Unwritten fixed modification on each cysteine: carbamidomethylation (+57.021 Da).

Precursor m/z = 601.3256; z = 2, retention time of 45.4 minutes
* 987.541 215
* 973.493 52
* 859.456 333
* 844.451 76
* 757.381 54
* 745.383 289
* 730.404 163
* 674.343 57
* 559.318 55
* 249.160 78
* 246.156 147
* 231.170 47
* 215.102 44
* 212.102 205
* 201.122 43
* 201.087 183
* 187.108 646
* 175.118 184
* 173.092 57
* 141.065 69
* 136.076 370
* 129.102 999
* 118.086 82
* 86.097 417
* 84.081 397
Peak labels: 187.108 = a2; 86.097 = L/I immonium; 84.081 = K-NH3 immonium; 859.456 = y7; 987.541 = y8; 730.404 = y6; 118.086 = y1; 231.170 = y2; 215.102 = b2
Sequence: DVKEVRDELV 0.99
Molecular formula: C51H88N14O19; Monoisotopic mass: 1200.6350 Da; Precursor error: +1.4 ppm; Intensity explained: 45%; Backbone bonds with an ion: 5 of 9; Observed mass: 1200.637 Da
Likely interfering peptide: GTAEVADELAAR/2 at m/z 601.80, with 175.118 = y1; 246.156 = y2; 559.318 = y5; 674.343 = y6; 745.383 = y7; 844.451 = y8; 973.493 = y9

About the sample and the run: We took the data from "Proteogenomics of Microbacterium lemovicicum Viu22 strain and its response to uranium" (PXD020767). The sample analysed here came from Microbacterium sp. LEw-1055. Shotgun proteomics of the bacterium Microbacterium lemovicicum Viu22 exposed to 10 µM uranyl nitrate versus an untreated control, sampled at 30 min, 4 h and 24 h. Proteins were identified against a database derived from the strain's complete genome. Experimental condition: strain: Viu22. The proteins were cleaved with trypsin. Measured on Q Exactive HF.